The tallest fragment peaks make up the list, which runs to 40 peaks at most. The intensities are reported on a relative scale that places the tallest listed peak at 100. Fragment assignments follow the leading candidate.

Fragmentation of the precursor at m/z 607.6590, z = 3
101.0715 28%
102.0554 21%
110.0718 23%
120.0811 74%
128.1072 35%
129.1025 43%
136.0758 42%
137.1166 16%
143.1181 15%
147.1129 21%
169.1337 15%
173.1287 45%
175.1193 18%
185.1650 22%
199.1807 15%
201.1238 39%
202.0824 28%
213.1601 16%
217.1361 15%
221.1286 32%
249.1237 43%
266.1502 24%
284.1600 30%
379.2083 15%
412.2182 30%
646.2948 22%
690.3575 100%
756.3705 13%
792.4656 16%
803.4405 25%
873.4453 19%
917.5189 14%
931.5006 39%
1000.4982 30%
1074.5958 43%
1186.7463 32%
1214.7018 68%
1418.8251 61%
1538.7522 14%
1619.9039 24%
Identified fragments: 147.11: y1 +K, 129.10: y1-H2O, 101.07: immonium Q, 120.08: immonium F
Sequences that fit:
1. FSSGDQKSRPDSLRIK | 0.30
Precursor neutral mass: 1819.955 Da

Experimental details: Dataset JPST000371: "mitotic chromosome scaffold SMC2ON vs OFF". Species sampled: Gallus gallus. Conditions of this sample: material: mitotic chromosome scaffold; silac mix: SMC2 on versus SMC2 off. Proteins were digested with trypsin. Instrument for these spectra: LTQ Orbitrap Velos.